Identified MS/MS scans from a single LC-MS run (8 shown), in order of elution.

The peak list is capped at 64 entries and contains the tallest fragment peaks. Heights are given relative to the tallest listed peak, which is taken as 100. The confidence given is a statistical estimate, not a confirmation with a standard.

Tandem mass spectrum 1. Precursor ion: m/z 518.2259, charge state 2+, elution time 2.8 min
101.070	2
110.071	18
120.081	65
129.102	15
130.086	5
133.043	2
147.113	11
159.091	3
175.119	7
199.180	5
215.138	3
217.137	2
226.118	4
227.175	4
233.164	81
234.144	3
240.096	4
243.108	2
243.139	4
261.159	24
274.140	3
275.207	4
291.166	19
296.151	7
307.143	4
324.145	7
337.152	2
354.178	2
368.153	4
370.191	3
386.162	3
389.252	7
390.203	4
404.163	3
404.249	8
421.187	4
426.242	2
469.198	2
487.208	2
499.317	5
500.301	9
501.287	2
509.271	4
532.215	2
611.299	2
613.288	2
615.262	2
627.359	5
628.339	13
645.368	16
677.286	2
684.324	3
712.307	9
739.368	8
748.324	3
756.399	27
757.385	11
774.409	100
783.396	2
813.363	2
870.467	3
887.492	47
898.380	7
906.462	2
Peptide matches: {"HWYQNC[+57.0215]K": "90%"}
Peak annotations: 101.070 = Q immonium, 110.071 = H immonium, 129.102 = y1-H2O+, 130.086 = y1-NH3+, 133.043 = C(cam) immonium, 147.113 = y1+, 159.091 = W immonium, 296.151 = a2+, 307.143 = y2+, 324.145 = b2+, 404.163 = y3-NH3+, 421.187 = y3+, 469.198 = b3-H2O+, 487.208 = b3+, 532.215 = y4-NH3+, 615.262 = b4+, 712.307 = y5+, 898.380 = y6+

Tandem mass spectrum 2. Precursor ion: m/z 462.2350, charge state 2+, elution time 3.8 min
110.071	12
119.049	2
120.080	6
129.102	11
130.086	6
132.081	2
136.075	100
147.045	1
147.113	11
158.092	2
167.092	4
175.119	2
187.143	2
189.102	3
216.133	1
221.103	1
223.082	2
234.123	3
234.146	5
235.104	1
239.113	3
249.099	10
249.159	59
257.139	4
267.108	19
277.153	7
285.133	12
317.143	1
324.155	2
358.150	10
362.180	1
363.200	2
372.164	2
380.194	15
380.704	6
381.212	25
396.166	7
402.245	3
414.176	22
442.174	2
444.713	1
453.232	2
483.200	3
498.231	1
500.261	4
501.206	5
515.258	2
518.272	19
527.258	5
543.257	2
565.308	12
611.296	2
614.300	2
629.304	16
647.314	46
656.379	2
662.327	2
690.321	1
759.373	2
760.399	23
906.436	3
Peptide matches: {"YIEHFSK": "99%"}
Peak annotations: 110.071 = H immonium, 120.080 = F immonium, 129.102 = y1-H2O+, 130.086 = y1-NH3+, 136.075 = Y immonium, 147.113 = y1+, 216.133 = y2-H2O+, 234.146 = y2+, 239.113 = internal EH-CO, 249.099 = internal EH-H2O, 249.159 = a2+, 257.139 = internal HF-CO, 267.108 = internal EH, 277.153 = b2+, 285.133 = internal HF, 324.155 = y5++, 362.180 = internal IEH-H2O, 363.200 = y3-H2O+, 372.164 = internal HFS, 380.194 = internal IEH, 380.704 = y6++, 381.212 = y3+, 396.166 = internal EHF-H2O, 414.176 = internal EHF, 453.232 = precursor-H2O++, 500.261 = y4-H2O+, 501.206 = internal EHFS, 515.258 = a4+, 518.272 = y4+, 527.258 = internal IEHF, 543.257 = b4+, 629.304 = y5-H2O+, 647.314 = y5+, 662.327 = a5+, 690.321 = b5+, 760.399 = y6+

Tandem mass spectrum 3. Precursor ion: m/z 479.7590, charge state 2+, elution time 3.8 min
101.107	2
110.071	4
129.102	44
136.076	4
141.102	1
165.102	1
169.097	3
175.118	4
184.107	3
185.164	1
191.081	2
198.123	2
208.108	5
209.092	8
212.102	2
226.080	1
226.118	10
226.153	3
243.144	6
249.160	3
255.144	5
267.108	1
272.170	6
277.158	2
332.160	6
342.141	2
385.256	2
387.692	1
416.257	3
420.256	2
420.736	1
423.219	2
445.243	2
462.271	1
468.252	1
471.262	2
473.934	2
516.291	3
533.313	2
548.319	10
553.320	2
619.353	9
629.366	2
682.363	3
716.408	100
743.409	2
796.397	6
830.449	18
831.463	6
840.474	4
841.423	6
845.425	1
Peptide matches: {"LYEHLQR": "90%"}
Peak annotations: 110.071 = H immonium, 136.076 = Y immonium, 175.118 = y1+, 249.160 = a2+, 277.158 = b2+, 416.257 = y3+, 423.219 = y6++, 553.320 = y4+, 682.363 = y5+, 845.425 = y6+

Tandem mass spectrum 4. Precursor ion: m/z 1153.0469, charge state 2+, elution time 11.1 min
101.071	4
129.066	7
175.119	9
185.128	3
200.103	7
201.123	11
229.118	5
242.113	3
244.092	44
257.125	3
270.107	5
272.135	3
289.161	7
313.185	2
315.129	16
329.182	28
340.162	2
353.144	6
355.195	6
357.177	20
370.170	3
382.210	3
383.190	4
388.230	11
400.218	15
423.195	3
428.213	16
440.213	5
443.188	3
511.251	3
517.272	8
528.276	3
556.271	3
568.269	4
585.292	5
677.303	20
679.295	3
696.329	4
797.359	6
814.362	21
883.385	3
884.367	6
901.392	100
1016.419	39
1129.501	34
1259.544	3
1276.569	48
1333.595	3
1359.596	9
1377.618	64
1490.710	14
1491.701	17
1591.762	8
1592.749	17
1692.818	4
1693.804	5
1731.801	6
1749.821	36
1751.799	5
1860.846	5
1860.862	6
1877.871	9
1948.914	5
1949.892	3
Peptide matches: {"GADIAQGTTLTFLDSHC[+57.0215]EVNR": "99%"}
Peak annotations: 101.071 = a2+, 129.066 = b2+, 175.119 = y1+, 185.128 = internal IA, 200.103 = internal AQ, 201.123 = internal DI-CO, 229.118 = internal DI, 244.092 = b3+, 257.125 = internal AQG, 272.135 = y2-NH3+, 289.161 = y2+, 313.185 = internal IAQ, 329.182 = a4+, 357.177 = b4+, 388.230 = y3+, 400.218 = a5+, 428.213 = b5+, 517.272 = y4+, 528.276 = a6+, 556.271 = b6+, 677.303 = y5+, 696.329 = b8-H2O+, 814.362 = y6+, 883.385 = y7-H2O+, 884.367 = y7-NH3+, 901.392 = y7+, 1016.419 = y8+, 1129.501 = y9+, 1259.544 = y10-NH3+, 1276.569 = y10+, 1377.618 = y11+, 1490.710 = y12+, 1491.701 = y12+ iso1, 1591.762 = y13+, 1731.801 = y15-H2O+, 1749.821 = y15+, 1860.862 = y16-NH3+, 1877.871 = y16+, 1948.914 = y17+

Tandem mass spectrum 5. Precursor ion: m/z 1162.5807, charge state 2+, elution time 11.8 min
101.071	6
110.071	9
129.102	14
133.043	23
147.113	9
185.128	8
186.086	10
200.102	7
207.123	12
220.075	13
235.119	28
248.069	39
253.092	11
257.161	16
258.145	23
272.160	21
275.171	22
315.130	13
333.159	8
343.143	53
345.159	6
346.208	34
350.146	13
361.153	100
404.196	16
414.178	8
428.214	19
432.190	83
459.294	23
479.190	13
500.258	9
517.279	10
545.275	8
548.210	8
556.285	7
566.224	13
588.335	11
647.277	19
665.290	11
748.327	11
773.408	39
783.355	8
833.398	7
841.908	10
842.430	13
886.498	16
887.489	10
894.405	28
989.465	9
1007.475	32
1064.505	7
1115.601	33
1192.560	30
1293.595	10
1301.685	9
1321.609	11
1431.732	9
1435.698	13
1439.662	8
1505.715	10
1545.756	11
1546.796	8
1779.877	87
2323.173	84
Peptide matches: {"C[+57.0215]SLALPHDESVTQLGQELAQK": "99%"}
Peak annotations: 101.071 = Q immonium, 110.071 = H immonium, 129.102 = y1-H2O+, 133.043 = a1+, 147.113 = y1+, 185.128 = internal LA, 186.086 = internal GQ, 200.102 = internal AQ, 207.123 = internal PH-CO, 220.075 = a2+, 235.119 = internal PH, 248.069 = b2+, 253.092 = internal HD, 257.161 = y2-H2O+, 258.145 = y2-NH3+, 272.160 = internal SLA, 275.171 = y2+, 315.130 = internal GQE, 333.159 = a3+, 343.143 = b3-H2O+, 346.208 = y3+, 350.146 = internal PHD, 361.153 = b3+, 404.196 = a4+, 414.178 = b4-H2O+, 428.214 = internal LGQE, 432.190 = b4+, 459.294 = y4+, 479.190 = internal PHDE, 517.279 = a5+, 545.275 = b5+, 588.335 = y5+, 665.290 = internal PHDESV, 773.408 = y7+, 833.398 = y15-NH3++, 841.908 = y15++, 886.498 = y8+, 894.405 = b8+, 1115.601 = y10+, 1301.685 = y12+, 1545.756 = y14+, 1779.877 = y16+

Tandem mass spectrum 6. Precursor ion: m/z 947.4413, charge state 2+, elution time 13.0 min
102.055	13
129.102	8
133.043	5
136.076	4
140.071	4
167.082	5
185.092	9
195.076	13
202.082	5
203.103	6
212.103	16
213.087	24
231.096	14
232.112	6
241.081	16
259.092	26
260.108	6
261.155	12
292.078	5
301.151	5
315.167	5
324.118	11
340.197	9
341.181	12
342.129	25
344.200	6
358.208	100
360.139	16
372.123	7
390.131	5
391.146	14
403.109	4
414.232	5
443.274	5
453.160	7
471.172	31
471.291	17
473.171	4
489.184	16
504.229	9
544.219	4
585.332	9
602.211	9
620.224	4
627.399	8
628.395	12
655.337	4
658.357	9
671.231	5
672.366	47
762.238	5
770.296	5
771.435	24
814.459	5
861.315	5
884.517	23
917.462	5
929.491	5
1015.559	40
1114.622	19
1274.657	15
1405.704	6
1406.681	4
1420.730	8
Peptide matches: {"ETEEMC[+57.0215]VMLVSNLPNK": "99%"}
Peak annotations: 102.055 = a1+, 129.102 = y1-H2O+, 133.043 = C(cam) immonium, 202.082 = internal SN, 203.103 = a2+, 212.103 = internal PN, 213.087 = b2-H2O+, 231.096 = b2+, 232.112 = internal C[+57.0215]V-CO, 241.081 = internal EE-H2O, 259.092 = internal EE, 260.108 = internal C[+57.0215]V, 261.155 = y2+, 292.078 = internal MC[+57.0215], 301.151 = internal VSN, 315.167 = internal SNL, 340.197 = y3-H2O+, 341.181 = y3-NH3+, 342.129 = b3-H2O+, 344.200 = internal VML, 358.208 = y3+, 360.139 = b3+, 372.123 = internal EEM-H2O, 390.131 = internal EEM, 391.146 = internal MC[+57.0215]V, 414.232 = internal LVSN, 471.172 = b4-H2O+, 471.291 = y4+, 489.184 = b4+, 504.229 = internal C[+57.0215]VML, 585.332 = y5+, 602.211 = b5-H2O+, 620.224 = b5+, 655.337 = y6-NH3+, 672.366 = y6+, 762.238 = b6-H2O+, 771.435 = y7+, 861.315 = b7-H2O+, 884.517 = y8+, 1015.559 = y9+, 1114.622 = y10+, 1274.657 = y11+, 1405.704 = y12+

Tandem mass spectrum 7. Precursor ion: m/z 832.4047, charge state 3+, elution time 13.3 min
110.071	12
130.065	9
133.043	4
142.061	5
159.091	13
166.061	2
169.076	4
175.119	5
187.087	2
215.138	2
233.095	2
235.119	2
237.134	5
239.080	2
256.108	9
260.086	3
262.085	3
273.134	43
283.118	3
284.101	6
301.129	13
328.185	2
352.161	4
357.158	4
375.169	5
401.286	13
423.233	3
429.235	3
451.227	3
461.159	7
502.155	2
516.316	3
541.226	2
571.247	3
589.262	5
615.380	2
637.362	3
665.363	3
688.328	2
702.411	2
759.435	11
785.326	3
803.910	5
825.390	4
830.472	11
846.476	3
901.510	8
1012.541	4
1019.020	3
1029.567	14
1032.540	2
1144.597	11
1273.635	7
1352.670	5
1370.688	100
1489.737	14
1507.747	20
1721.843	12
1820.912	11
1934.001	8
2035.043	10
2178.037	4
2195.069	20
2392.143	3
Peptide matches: {"NWC[+57.0215]TLVDVHPEDQAAGSVDILR": "99%"}
Peak annotations: 110.071 = H immonium, 133.043 = C(cam) immonium, 159.091 = W immonium, 175.119 = y1+, 215.138 = internal TL, 235.119 = internal HP, 237.134 = internal VH, 262.085 = internal C[+57.0215]T, 273.134 = a2+, 283.118 = b2-H2O+, 284.101 = b2-NH3+, 301.129 = b2+, 328.185 = internal LVD, 352.161 = internal DVH, 357.158 = internal C[+57.0215]TL-H2O, 375.169 = internal C[+57.0215]TL, 401.286 = y3+, 429.235 = internal TLVD, 451.227 = internal VDVH, 461.159 = b3+, 516.316 = y4+, 541.226 = internal PEDQA, 615.380 = y5+, 702.411 = y6+, 759.435 = y7+, 803.910 = y15++, 830.472 = y8+, 901.510 = y9+, 1012.541 = y10-NH3+, 1029.567 = y10+, 1144.597 = y11+, 1273.635 = y12+, 1352.670 = y13-H2O+, 1370.688 = y13+, 1489.737 = y14-H2O+, 1507.747 = y14+, 1721.843 = y16+, 1820.912 = y17+, 1934.001 = y18+, 2035.043 = y19+, 2178.037 = y20-NH3+, 2195.069 = y20+

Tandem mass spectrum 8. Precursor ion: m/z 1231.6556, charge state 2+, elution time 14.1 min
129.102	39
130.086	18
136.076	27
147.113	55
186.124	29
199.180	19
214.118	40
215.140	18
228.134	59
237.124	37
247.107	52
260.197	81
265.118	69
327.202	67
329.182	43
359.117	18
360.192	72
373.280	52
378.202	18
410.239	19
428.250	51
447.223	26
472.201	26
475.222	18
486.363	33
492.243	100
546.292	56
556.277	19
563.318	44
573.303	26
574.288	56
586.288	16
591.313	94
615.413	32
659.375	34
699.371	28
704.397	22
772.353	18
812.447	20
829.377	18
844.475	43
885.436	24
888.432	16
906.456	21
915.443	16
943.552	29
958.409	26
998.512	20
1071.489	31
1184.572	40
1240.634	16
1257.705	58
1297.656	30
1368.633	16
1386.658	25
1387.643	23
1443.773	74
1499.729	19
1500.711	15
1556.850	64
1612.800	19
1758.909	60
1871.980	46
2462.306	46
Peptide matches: {"YTLNVLSDLGEGEKVNDEIIIK": "99%"}
Peak annotations: 129.102 = y1-H2O+, 130.086 = y1-NH3+, 136.076 = Y immonium, 147.113 = y1+, 186.124 = internal NV-CO, 214.118 = internal NV, 215.140 = internal TL, 228.134 = internal LN, 237.124 = a2+, 247.107 = b2-H2O+, 260.197 = y2+, 265.118 = b2+, 327.202 = internal LNV, 329.182 = internal TLN, 359.117 = internal NDE, 360.192 = b3-H2O+, 373.280 = y3+, 378.202 = b3+, 428.250 = internal TLNV, 472.201 = internal NDEI, 475.222 = b4-NH3+, 486.363 = y4+, 492.243 = b4+, 563.318 = a5+, 573.303 = b5-H2O+, 574.288 = b5-NH3+, 591.313 = b5+, 615.413 = y5+, 704.397 = b6+, 844.475 = y7+, 906.456 = b8+, 915.443 = b17-H2O++, 943.552 = y8+, 1257.705 = y11+, 1443.773 = y13+, 1556.850 = y14+, 1758.909 = y16+, 1871.980 = y17+, 2462.306 = precursor+

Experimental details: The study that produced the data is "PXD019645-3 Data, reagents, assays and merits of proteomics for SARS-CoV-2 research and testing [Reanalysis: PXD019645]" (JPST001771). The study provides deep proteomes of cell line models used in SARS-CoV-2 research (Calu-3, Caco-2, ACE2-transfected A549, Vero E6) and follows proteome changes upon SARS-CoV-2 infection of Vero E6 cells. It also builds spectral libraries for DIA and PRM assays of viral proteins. Proteins were digested with trypsin. Note that the instrument was Orbitrap Fusion Lumos.